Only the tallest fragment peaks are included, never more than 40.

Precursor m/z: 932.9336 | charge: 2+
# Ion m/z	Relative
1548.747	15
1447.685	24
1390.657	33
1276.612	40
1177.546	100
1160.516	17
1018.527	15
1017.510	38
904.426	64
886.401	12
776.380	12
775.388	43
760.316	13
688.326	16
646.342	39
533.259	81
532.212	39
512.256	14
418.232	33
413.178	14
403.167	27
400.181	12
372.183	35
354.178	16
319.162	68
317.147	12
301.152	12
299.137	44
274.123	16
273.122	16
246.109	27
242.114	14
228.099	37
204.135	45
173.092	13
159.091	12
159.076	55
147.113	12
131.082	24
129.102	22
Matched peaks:
m/z 129.102: y1-H2O
m/z 131.082: a2
m/z 147.113: y1
m/z 159.076: b2
m/z 173.092: internal AT
m/z 204.135: y2
m/z 228.099: b3-H2O
m/z 246.109: b3
m/z 273.122: internal TGN
m/z 274.123: internal C(cam)I
m/z 299.137: b4-H2O
m/z 301.152: y3-H2O
m/z 317.147: b4
m/z 319.162: y3
m/z 400.181: b5-H2O
m/z 403.167: internal C(cam)IE
m/z 418.232: y4
m/z 532.212: internal C(cam)IEE
m/z 533.259: y5
m/z 646.342: y6
m/z 688.326: b8
m/z 775.388: y7
m/z 904.426: y8
m/z 1017.510: y9
m/z 1160.516: y10-NH3
m/z 1177.546: y10
m/z 1276.612: y11
m/z 1390.657: y12
m/z 1447.685: y13
m/z 1548.747: y14
Call: SASATGNVC(cam)IEEIDVDGK
Confidence: 99%
Other contenders: none close
PTMs: carbamidomethylation on C9
Theoretical neutral mass: 1863.8520 Da
Mass error: +0.3 ppm
Explained intensity: 87%
Backbone bonds with an ion: 16 of 17
Organism: Homo sapiens
Measured neutral mass: 1863.853 Da

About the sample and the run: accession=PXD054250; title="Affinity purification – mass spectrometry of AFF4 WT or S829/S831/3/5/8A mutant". Sample source (organism): Homo sapiens. Recorded for this sample: strain: HEK293T; material: cells; treatment: insulin; dose: 100 nM; time: 30 min; extract: anti-FLAG immunoprecipitation. The proteins had been digested by trypsin. Instrument: Orbitrap Fusion Lumos. These are deconvoluted peaks, so an ion of higher charge, the precursor included, can appear at its 1+ m/z.